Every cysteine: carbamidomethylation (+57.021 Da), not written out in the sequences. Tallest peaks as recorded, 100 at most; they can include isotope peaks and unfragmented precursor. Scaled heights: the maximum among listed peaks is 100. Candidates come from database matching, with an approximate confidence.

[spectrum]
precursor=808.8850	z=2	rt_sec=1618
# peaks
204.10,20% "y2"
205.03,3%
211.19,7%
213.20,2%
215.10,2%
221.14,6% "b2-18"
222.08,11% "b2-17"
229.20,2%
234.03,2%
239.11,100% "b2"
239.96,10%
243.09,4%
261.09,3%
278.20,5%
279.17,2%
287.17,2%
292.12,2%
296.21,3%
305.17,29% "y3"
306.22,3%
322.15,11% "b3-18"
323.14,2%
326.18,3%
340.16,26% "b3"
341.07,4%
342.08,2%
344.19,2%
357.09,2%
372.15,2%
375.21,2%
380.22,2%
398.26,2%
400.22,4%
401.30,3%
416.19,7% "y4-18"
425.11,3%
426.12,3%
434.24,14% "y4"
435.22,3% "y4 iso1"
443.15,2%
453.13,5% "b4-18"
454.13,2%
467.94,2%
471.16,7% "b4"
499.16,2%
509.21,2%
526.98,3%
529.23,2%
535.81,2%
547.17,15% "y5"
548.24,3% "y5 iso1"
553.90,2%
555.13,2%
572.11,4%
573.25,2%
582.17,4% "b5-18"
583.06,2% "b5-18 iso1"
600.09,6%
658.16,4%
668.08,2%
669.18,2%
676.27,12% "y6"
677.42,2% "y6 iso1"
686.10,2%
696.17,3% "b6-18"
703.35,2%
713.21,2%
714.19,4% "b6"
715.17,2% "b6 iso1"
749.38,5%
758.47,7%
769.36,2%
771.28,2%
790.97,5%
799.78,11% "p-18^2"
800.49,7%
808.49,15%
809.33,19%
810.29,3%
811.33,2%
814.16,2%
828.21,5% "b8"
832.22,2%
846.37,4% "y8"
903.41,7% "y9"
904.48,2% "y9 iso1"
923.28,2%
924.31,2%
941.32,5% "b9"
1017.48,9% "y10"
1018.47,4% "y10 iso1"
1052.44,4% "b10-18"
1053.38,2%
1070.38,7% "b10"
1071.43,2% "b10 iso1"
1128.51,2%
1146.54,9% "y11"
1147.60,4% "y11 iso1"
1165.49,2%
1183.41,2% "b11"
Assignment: THTMENGGIELETGK
ID confidence: 99%
Molecular formula: C66H109N19O26S
Mass error: +2.6 ppm
Intensity explained: 63%
Bond coverage: 12 of 14
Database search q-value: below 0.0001
Precursor neutral mass: 1615.755 Da
Residues the ladder does not order: T1-H2, G14-K15

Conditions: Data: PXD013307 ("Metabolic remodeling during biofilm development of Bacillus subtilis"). The material is from Bacillus subtilis subsp. subtilis NCIB 3610 = ATCC 6051 = DSM 10. Recorded for this sample: strain: NCIB 3610; material: pellicle biofilm cells; time: 32 h. Proteolytic enzyme: trypsin. Fragmentation type: HCD. MS2 resolution: low (0.5 m/z tolerance).